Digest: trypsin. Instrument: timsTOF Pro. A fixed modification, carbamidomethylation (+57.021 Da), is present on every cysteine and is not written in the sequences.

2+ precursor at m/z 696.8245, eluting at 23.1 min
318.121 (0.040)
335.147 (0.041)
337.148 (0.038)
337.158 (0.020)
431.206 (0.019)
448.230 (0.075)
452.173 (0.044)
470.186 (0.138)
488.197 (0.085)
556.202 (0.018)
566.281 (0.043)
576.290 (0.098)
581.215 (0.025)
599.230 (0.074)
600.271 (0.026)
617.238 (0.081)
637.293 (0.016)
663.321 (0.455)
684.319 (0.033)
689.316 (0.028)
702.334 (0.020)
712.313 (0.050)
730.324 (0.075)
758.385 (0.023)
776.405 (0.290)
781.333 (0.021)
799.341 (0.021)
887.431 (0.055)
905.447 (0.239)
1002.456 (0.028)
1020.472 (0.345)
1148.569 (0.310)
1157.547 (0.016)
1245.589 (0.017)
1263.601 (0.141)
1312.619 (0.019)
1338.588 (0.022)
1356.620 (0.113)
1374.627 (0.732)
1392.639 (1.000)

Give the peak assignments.
1392.639 (p), 663.321 (y5), 1020.472 (y8), 1148.569 (y9), 776.405 (y6), 905.447 (y7), 1263.601 (y10), 470.186 (b4-H2O), 576.290 (y4), 488.197 (b4), 617.238 (b5), 730.324 (b6), 448.230 (y3), 599.230 (b5-H2O), 887.431 (y7-H2O), 712.313 (b6-H2O), 335.147 (y2), 318.121 (y2-NH3), 1002.456 (y8-H2O), 799.341 (b7-H2O), 431.206 (y3-NH3), 1245.589 (y10-H2O)

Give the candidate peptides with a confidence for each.
1. EDKDELSQICR - 99%

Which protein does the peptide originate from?
Complement C3-like (LOC110514149, A0A8K9XYJ8, Oncorhynchus mykiss), residues 1595 to 1605; it is shared, with other genes numbering 1.